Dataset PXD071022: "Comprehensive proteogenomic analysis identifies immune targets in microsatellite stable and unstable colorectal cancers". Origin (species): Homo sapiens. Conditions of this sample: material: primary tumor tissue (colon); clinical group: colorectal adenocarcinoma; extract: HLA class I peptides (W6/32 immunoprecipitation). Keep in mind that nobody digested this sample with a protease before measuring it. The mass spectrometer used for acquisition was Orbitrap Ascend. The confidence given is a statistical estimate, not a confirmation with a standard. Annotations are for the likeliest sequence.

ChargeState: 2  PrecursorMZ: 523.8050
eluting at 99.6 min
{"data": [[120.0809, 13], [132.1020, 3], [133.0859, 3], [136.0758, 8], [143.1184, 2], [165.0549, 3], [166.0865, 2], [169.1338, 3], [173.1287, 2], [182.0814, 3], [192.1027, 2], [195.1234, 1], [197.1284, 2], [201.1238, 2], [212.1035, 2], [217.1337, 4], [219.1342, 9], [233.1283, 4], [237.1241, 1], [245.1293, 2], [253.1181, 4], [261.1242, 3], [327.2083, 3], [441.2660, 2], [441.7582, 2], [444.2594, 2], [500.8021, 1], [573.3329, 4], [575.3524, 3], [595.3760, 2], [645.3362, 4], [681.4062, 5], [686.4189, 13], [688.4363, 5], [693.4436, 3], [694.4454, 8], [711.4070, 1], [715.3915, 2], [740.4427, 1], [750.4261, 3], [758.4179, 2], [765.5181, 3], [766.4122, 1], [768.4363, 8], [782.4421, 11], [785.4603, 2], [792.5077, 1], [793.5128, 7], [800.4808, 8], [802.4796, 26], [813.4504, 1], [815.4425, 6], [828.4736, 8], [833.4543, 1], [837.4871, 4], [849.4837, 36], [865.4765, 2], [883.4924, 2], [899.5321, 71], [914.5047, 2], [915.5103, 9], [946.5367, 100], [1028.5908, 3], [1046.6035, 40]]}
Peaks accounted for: 120.0809 = immonium F, 132.1020 = y1, 201.1238 = y2-18, 217.1337 = a2, 219.1342 = y2, 245.1293 = b2, 441.2660 = y8-18^2, 441.7582 = y8-17^2, 444.2594 = internal RSIS, 575.3524 = y5, 681.4062 = internal PNLRSI, 688.4363 = y6, 715.3915 = b6, 785.4603 = y7-17, 800.4808 = a7, 802.4796 = y7, 828.4736 = b7, 899.5321 = y8, 915.5103 = b8, 1046.6035 = parent
Leading candidate: FPNLRSISL
Assignment confidence: almost certain
Mods: none; Intensity explained: 44%; Bond coverage: 7 of 8; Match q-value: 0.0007; Organism: Homo sapiens; Neutral mass: 1045.595 Da; Residues the ladder does not order: R5-S6
Probably co-isolated: VPYLRDLGL (2+, m/z 523.31): 197.1284 = b2, 573.3329 = y5, 686.4189 = y6, 849.4837 = y7, 914.5047 = b8, 946.5367 = y8